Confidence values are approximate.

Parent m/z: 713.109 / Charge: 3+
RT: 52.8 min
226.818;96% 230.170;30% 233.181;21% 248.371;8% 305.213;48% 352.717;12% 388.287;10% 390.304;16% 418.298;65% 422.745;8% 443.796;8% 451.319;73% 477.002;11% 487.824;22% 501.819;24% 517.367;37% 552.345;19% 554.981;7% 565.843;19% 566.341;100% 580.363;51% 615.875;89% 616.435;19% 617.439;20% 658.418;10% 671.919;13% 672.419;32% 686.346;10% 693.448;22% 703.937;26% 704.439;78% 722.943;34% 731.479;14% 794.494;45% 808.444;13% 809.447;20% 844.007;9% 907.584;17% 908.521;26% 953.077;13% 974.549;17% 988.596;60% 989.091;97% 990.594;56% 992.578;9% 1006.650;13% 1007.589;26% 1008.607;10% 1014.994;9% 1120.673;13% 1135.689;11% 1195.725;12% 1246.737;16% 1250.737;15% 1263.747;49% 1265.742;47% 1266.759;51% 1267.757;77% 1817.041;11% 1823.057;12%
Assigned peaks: y1 = 451.32, y2 = 580.36, y3 = 693.45, y4 = 794.49, y5 = 907.58, y6 = 1006.65, y7 = 1135.69, b4(2+) = 501.82, b5(2+) = 566.34, b6(2+) = 615.88, b7(2+) = 672.42, b8(2+) = 722.94, b10(2+) = 844.01, cleaved tag = 305.21
Ranked matches: {"(tmtpro)-K(tmtpro)AGHEVITIEK(tmtpro)": "almost certain"}
Chemical formula: C78[13C]21H168N18[15N]6O26 | Theoretical neutral mass: 2136.3088 Da | Intensity explained: 31% | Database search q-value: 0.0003 | Precursor neutral mass: 2136.305 Da | Order not fixed by the main ion series: K1-H4

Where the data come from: The peptides come from proteins digested with trypsin. The peptides were measured on Orbitrap Fusion Lumos.